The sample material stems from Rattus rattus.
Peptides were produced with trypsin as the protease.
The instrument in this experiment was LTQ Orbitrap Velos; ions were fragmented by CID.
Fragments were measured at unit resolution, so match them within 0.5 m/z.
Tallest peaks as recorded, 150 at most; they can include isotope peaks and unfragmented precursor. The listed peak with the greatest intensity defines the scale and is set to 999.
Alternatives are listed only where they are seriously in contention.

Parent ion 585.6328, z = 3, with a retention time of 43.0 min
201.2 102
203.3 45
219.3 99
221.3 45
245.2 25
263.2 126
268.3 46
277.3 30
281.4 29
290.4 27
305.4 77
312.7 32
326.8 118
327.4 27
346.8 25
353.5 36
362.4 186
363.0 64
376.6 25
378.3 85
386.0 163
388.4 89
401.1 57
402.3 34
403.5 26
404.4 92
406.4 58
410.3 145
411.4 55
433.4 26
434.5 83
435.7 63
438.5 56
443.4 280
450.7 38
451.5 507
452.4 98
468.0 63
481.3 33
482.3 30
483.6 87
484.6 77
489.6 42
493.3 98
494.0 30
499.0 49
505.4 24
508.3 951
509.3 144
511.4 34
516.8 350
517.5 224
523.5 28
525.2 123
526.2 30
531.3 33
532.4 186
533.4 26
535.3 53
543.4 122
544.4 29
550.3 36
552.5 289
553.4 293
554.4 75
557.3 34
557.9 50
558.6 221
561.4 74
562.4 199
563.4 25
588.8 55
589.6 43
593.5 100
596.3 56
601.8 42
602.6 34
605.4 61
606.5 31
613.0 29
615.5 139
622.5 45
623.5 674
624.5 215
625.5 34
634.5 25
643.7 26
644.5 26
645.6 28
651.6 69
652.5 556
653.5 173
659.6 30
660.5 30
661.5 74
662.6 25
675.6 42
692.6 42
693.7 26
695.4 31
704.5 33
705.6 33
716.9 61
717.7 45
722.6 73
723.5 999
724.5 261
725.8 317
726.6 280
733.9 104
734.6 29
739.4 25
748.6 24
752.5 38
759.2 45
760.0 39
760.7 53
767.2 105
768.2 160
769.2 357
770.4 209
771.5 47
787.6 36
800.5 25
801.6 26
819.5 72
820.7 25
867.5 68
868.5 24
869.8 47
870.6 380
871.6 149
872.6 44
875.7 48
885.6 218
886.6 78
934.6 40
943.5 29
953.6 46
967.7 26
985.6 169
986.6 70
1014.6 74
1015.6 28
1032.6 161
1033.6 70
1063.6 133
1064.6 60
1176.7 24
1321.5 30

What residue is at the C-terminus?
The residue is lysine (K).

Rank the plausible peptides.
#1 [iTRAQ8plex]-TM[Oxidation]VAFDM[Oxidation]DGK[iTRAQ8plex], 0.99

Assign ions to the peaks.
b3 2+ 326.8
b4 2+ 362.4
y4 2+ 386.0
b1 406.4
y1-H2O 433.4
y5-H2O 2+ or y1-NH3 434.5
y5 2+ 443.4
y1 451.5
y1 iso1 452.4
b6 2+ 493.3
y6 2+ 516.8
y7-H2O 2+ 543.4
y7 2+ 552.5
b2 553.4
b2 iso1 554.4
y3-H2O 605.4
b8-H2O 2+ 615.5
y3 623.5
b3-H2O 634.5
b3 652.5
b3 iso1 653.5
b4 723.5
b4 iso1 724.5
y4-H2O 752.5
b5 870.6
b5 iso1 871.6
y5 885.6
y5 iso1 886.6
b6 985.6
b6 iso1 986.6
y6 1032.6
y6 iso1 1033.6